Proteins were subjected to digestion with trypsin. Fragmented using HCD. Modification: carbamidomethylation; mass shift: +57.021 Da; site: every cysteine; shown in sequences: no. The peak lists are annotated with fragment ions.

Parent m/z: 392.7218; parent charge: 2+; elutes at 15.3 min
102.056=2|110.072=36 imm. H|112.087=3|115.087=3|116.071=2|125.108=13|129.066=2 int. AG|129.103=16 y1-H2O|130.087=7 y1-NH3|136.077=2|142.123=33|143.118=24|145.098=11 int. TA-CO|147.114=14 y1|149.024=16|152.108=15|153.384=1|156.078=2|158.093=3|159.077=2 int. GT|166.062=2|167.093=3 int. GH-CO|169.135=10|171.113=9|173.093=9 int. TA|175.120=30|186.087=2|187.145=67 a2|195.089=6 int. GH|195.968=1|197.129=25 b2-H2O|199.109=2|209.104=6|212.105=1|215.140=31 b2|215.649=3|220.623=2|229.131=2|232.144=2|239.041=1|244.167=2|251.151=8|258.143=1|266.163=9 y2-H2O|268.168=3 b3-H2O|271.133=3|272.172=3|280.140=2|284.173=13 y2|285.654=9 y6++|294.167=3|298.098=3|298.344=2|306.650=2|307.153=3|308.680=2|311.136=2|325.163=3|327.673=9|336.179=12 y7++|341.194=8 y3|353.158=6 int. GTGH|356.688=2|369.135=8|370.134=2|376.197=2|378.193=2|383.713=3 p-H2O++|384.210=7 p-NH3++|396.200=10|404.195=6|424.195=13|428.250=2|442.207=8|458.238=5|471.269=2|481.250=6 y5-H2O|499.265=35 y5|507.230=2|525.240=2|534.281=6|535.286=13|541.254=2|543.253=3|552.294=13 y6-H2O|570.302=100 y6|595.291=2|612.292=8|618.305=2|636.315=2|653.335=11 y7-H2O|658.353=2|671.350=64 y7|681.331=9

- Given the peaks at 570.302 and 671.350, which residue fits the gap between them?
  The step is 101.048; threonine (T) has residue mass 101.048 and matches it.

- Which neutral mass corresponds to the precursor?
  It comes to 783.429 Da, via (m/z − 1.00728) × 2.

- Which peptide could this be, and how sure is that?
  LTAGTGHK (confident)

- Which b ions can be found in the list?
  b2.

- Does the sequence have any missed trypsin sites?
  None.

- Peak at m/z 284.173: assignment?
  m/z 284.173 is identified as y2, representing the last 2 residues (HK), charge 1+.

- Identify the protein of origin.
  Nuclear pore complex protein Nup160 (NUP160, Q12769), residues 336 to 343.